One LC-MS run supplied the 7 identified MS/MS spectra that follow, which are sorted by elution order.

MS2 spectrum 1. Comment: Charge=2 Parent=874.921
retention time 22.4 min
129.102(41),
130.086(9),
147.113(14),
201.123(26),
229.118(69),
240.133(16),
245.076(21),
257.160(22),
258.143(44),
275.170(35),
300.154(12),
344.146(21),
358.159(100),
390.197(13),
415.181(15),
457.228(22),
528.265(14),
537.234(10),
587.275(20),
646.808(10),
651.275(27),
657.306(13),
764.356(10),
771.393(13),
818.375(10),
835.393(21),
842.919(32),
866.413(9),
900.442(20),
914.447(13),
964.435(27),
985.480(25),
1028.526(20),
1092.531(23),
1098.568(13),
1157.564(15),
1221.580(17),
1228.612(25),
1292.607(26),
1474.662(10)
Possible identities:
1) LDEVAEKEAINM(ox)DQK 99%
Ion assignments: 129.102 (y(1)-H2O); 130.086 (y(1)-NH3); 147.113 (y(1)); 201.123 (a(2)); 229.118 (b(2)); 245.076 (int DE); 257.160 (y(2)-H2O); 258.143 (y(2)-NH3); 275.170 (y(2)); 300.154 (int EVA); 344.146 (int DEV); 358.159 (b(3)); 390.197 (y(3)); 415.181 (int DEVA); 457.228 (b(4)); 528.265 (b(5)); 537.234 (y(4)); 587.275 (y(5)-CH4SO); 646.808 (y(11)²⁺); 651.275 (y(5)); 657.306 (b(6)); 764.356 (y(6)); 771.393 (y(7)-CH4SO); 818.375 (y(14)²⁺); 835.393 (y(7)); 842.919 (prec-CH4SO²⁺); 866.413 (prec-NH3²⁺); 900.442 (y(8)-CH4SO); 914.447 (b(8)); 964.435 (y(8)); 985.480 (b(9)); 1028.526 (y(9)-CH4SO); 1092.531 (y(9)); 1098.568 (b(10)); 1221.580 (y(10)); 1228.612 (y(11)-CH4SO); 1292.607 (y(11)); 1474.662 (b(13))

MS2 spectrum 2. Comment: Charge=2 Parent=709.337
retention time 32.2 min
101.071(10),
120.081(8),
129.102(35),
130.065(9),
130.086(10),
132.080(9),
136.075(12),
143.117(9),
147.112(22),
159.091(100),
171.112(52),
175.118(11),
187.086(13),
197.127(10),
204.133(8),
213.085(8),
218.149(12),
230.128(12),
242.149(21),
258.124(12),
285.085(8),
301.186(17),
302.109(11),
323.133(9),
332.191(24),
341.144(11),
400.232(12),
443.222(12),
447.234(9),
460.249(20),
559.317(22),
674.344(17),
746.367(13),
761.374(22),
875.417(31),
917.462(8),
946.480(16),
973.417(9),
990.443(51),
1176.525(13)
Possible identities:
1) LGAWDNSDVQNAK 99%
Ion assignments: 101.071 (Q immonium); 129.102 (y(1)-H2O); 130.086 (y(1)-NH3); 143.117 (a(2)); 147.112 (y(1)); 159.091 (W immonium); 171.112 (b(2)); 218.149 (y(2)); 230.128 (int AW-CO); 242.149 (b(3)); 258.124 (int AW); 302.109 (int WD); 332.191 (y(3)); 443.222 (y(4)-NH3); 460.249 (y(4)); 559.317 (y(5)); 674.344 (y(6)); 761.374 (y(7)); 875.417 (y(8)); 973.417 (y(9)-NH3); 990.443 (y(9)); 1176.525 (y(10))

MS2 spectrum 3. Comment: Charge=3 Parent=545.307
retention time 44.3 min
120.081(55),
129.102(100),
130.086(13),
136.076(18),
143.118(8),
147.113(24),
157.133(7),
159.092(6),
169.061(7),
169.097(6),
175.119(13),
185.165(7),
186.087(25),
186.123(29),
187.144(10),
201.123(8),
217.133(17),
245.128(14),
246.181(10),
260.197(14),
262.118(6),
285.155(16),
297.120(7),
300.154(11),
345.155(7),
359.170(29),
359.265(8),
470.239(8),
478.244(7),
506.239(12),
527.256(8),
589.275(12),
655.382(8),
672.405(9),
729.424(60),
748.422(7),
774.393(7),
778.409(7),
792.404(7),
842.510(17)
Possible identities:
1) GKPFNFTIGQGQVIK 99%
Ion assignments: 120.081 (F immonium); 129.102 (y(1)-H2O); 130.086 (y(1)-NH3); 147.113 (y(1)); 169.097 (b(2)-NH3); 186.087 (int GQ); 186.123 (b(2)); 217.133 (int PF-CO); 245.128 (int PF); 260.197 (y(2)); 262.118 (int FN); 285.155 (int GQV); 359.170 (int PFN); 359.265 (y(3)); 506.239 (int PFNF); 527.256 (b(5)-NH3); 655.382 (y(6)-NH3); 672.405 (y(6)); 729.424 (y(7)); 774.393 (b(7)-H2O); 792.404 (b(7)); 842.510 (y(8))

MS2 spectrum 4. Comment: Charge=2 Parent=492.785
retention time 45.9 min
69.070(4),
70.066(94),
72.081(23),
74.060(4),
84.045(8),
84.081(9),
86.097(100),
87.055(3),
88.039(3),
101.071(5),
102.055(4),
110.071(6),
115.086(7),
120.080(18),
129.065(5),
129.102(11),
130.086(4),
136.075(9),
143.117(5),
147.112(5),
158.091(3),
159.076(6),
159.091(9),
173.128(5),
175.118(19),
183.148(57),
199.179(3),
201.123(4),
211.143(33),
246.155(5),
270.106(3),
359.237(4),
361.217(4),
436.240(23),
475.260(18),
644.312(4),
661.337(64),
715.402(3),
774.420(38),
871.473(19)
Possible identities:
1) IPLWNSVR 99%
Ion assignments: 70.066 (P immonium); 72.081 (V immonium); 86.097 (L/I immonium); 87.055 (N immonium); 158.091 (y(1)-NH3); 159.091 (W immonium); 175.118 (y(1)); 183.148 (a(2)); 211.143 (b(2)); 361.217 (y(3)); 436.240 (y(7)²⁺); 475.260 (y(4)); 644.312 (y(5)-NH3); 661.337 (y(5)); 774.420 (y(6)); 871.473 (y(7))

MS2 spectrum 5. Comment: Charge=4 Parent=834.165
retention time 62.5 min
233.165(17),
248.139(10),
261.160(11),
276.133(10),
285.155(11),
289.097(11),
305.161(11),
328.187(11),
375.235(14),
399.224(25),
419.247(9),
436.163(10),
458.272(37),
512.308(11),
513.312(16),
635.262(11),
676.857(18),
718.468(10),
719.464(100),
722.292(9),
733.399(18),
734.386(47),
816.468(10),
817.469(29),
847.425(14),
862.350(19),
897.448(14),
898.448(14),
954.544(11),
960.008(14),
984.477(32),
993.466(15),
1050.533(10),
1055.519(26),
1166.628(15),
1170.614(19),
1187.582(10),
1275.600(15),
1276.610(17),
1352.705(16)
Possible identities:
1) FLSEQEIITSSGDSTC(cam)ILWDINTHKPVSR 90%
Ion assignments: 233.165 (a(2)); 261.160 (b(2)); 458.272 (y(4)); 676.857 (y(11)²⁺); 733.399 (y(12)²⁺); 847.425 (b(7)); 1166.628 (y(10)); 1187.582 (y(21)²⁺); 1275.600 (b(12)-NH3); 1276.610 (b(12)-NH3 isotope); 1352.705 (y(11))

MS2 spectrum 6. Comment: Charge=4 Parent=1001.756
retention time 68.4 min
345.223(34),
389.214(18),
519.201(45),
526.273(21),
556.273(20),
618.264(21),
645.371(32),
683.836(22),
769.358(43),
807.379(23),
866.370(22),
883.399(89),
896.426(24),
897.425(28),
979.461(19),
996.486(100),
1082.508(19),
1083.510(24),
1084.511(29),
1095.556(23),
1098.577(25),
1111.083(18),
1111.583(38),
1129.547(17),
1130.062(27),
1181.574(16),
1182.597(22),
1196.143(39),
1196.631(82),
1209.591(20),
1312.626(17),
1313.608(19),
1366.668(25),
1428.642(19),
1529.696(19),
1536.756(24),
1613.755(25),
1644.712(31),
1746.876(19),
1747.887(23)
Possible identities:
1) GIPLWQHYADIAGNPIPHTLPVPC(cam)FNVINGGEHAGNK 90%
Ion assignments: 389.214 (y(4)); 519.201 (int PC(cam)FN); 526.273 (y(5)); 645.371 (int PHTLPV); 769.358 (y(8)); 807.379 (y(15)²⁺); 866.370 (y(9)-NH3); 883.399 (y(9)); 896.426 (y(17)-H2O²⁺); 979.461 (y(10)-NH3); 996.486 (y(10)); 1095.556 (y(11)); 1129.547 (y(21)²⁺); 1181.574 (b(10)); 1196.143 (b(22)²⁺); 1209.591 (y(12)); 1536.756 (b(14)); 1613.755 (y(15)); 1746.876 (b(16)); 1747.887 (b(16) isotope)

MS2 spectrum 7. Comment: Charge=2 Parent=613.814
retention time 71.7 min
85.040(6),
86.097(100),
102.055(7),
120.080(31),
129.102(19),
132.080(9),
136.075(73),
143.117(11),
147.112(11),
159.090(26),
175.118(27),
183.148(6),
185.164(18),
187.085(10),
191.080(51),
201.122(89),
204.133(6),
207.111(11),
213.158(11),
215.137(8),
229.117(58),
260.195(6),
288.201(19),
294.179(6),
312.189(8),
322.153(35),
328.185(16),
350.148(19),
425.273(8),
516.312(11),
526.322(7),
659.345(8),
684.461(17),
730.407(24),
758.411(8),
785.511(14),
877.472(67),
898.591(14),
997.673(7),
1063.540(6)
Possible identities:
1) YWFDVVELR 99%
Ion assignments: 86.097 (L/I immonium); 102.055 (E immonium); 120.080 (F immonium); 136.075 (Y immonium); 159.090 (W immonium); 175.118 (y(1)); 288.201 (y(2)); 322.153 (a(2)); 350.148 (b(2)); 516.312 (y(4)); 730.407 (y(6)); 877.472 (y(7)); 1063.540 (y(8))
Probably co-isolated: DIVLTPTLILK (2+), giving 147.112 (y(1)); 229.117 (b(2)); 260.195 (y(2)); 328.185 (b(3)); 684.461 (y(6)); 785.511 (y(7)); 898.591 (y(8))

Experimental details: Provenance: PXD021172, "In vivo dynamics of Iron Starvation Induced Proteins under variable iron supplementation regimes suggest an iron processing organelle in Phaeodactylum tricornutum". This one is from Phaeodactylum tricornutum. The sample: material: cells. The protein sample was treated with trypsin for digestion. Analysis was carried out on Q Exactive Plus.